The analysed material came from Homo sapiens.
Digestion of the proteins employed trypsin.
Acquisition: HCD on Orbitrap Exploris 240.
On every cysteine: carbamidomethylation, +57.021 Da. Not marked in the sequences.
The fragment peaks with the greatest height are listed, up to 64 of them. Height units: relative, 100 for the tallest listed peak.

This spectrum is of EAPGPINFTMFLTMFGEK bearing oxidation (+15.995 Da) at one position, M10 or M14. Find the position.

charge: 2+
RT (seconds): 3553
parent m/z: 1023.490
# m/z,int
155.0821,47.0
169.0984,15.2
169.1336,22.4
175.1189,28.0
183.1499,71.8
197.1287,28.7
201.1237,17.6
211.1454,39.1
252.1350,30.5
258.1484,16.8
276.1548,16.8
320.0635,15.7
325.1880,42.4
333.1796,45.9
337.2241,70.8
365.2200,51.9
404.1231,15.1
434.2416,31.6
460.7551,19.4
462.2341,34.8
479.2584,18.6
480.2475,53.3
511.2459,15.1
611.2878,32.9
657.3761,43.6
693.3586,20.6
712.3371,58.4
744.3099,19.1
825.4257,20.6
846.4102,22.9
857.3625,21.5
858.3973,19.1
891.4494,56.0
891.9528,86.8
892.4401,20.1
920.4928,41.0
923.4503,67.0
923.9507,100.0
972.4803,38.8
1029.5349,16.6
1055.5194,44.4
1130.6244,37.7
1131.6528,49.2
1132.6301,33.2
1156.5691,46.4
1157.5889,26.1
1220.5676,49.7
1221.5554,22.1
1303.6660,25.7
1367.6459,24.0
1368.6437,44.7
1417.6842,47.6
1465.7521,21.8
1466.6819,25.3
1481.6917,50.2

What is seen for y5 at 611.2878, y6 at 712.3371 and y8 at 972.4803 fits M10 and does not fit M14. The modification resides on M10; written in full, EAPGPINFTM[+15.9949]FLTMFGEK.

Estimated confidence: very strong
Interpreted peaks:
- PGP internal, 252.1350
- y2-H2O, 258.1484
- y2, 276.1548
- PIN internal, 325.1880
- y3, 333.1796
- PGPI internal, 365.2200
- y4-H2O, 462.2341
- y4, 480.2475
- y5, 611.2878
- y6, 712.3371
- y7, 825.4257
- y14^2, 846.4102
- y16-CH4SO^2, 891.4494
- y16-CH4SO^2 13C, 891.9528
- y16^2, 923.4503
- y16^2 13C, 923.9507
- y8, 972.4803
- y9-CH4SO, 1055.5194
- y10-CH4SO, 1156.5691
- y10, 1220.5676
- b11, 1221.5554
- y11, 1367.6459
- b13-H2O, 1417.6842
- y12, 1481.6917